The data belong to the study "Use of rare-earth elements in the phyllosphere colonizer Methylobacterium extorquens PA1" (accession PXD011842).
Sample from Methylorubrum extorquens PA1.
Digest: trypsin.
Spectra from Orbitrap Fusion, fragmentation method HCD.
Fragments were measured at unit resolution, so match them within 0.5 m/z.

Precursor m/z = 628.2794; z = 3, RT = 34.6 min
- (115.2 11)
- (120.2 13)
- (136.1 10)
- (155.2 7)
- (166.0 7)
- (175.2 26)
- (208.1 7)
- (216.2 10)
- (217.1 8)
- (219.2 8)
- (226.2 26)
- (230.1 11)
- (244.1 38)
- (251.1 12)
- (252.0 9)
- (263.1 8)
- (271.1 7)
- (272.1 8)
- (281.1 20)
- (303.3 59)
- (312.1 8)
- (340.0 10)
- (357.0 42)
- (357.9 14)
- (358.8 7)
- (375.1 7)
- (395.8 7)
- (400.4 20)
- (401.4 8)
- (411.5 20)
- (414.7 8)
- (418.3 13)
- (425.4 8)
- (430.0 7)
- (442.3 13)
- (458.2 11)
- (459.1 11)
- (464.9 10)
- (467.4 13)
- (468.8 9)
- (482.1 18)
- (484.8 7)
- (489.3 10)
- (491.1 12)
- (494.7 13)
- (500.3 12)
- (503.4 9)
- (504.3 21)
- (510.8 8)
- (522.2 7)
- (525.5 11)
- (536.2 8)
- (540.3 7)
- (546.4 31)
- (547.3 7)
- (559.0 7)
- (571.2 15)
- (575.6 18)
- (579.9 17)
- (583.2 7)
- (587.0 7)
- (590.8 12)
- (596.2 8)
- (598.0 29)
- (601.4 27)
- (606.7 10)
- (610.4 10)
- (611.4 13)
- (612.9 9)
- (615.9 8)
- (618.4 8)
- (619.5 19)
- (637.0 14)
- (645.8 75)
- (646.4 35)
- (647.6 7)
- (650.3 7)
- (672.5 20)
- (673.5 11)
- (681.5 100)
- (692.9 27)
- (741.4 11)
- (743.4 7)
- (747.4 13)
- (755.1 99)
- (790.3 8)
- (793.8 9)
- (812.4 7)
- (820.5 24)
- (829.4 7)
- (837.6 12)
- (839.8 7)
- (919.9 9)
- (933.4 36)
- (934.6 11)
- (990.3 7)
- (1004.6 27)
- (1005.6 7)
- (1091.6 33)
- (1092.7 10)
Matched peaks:
ion	m/z
y1 +R	175.2
y2 +K	303.3
y3 +D	418.3
y5 +AE	618.4
y6 +E	747.4
y8 +GE	933.4
y8^2	467.4
y9 +A	1004.6
y10 +S	1091.6
y10^2	546.4
y11^2 +Q	610.4
y12^2 +A	645.8
y13^2 +A	681.5
y14^2 +F	755.1
y15^2 +M	820.5
b2 +EN	244.1
b3 +M	375.1
b4 +F	522.2
a2	216.2
b10^2 or b4-H2O	504.3
y5-NH3 or y11-H2O^2	601.4
immonium F	120.2
y8 13C	934.6
y9 13C	1005.6
y10 13C	1092.7
Sequence: ENMFAAQSAGEEAEDKR (0.99)
Formula: C76H119N23O31S
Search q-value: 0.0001
Source protein: Threonine--tRNA ligase (thrS, A0A2N9AS65)
Position in protein: 314-330
Taxon: Methylorubrum extorquens
Neutral mass: 1881.816 Da
Order taken from the database: E1-N2, G10-E11, A13-E14